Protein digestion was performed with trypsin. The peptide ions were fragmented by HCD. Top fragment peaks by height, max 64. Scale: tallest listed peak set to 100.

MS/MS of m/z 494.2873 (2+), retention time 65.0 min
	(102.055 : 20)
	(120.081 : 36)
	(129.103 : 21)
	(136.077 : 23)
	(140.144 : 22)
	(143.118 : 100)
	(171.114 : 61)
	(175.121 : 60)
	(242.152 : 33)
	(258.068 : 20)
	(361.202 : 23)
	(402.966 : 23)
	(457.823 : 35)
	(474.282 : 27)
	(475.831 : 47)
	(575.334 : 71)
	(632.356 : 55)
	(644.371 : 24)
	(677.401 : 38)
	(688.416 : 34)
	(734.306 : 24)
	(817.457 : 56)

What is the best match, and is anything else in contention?
GLEITLWR, 99%

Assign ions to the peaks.
175.121 y1
361.202 y2
474.282 y3
575.334 y4
688.416 y5
817.457 y6
171.114 b2
143.118 a2
102.055 imm E

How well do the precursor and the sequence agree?
Calculated m/z 494.2847 implies an error of +5.2 ppm.

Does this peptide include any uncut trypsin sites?
No site was missed.

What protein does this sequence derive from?
Mitochondrial carrier protein MTM1 (MTM1, P53320), residues 225 to 232.